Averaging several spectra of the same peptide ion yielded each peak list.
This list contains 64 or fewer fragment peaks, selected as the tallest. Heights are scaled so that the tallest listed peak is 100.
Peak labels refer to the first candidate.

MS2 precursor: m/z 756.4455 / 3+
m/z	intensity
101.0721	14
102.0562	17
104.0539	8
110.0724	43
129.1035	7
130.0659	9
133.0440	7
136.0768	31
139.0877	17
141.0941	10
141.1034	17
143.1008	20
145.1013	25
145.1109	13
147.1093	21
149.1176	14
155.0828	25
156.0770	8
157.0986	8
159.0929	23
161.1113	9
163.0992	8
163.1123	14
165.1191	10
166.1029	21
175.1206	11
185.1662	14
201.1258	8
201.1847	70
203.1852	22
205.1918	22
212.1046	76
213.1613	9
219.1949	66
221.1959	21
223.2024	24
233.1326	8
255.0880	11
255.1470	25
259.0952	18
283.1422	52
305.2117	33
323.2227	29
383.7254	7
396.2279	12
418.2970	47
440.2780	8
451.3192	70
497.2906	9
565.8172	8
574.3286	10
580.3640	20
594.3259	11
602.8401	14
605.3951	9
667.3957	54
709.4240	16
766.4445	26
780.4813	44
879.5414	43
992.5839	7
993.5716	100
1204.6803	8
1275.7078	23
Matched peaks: 451.32 (y1 +K[iTRAQ8plex]), 580.36 (y2 +E), 667.40 (y3 +S), 780.48 (y4 +L), 440.28 (y5++ +V), 418.30 (b1 +[iTRAQ8plex]-I), 709.42 (b3 +YQ), 766.44 (b4 +G), 993.57 (b6 +LN), 1204.68 (b9 +PGG), 1275.71 (b10 +A), 212.10 (internal PGG), 283.14 (internal PGGA), 396.23 (internal PGGAL), 101.07 (imm. Q), 102.06 (imm. E), 136.08 (imm. Y), 305.21 (intact tag)
Leading candidate: [iTRAQ8plex]-IYQGLNPGGALVLSEK[iTRAQ8plex] (prob. 99%)
Formula: C89[13C]14H171N25[15N]2O29
Theoretical neutral mass: 2266.3146 Da
Bonds covered: 11 of 15
Organism: Escherichia coli
Stretches of unproven order: Y2-Q3, L5-N6, P7-G9

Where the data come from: The biological material was derived from Escherichia coli. Fragmentation method: HCD.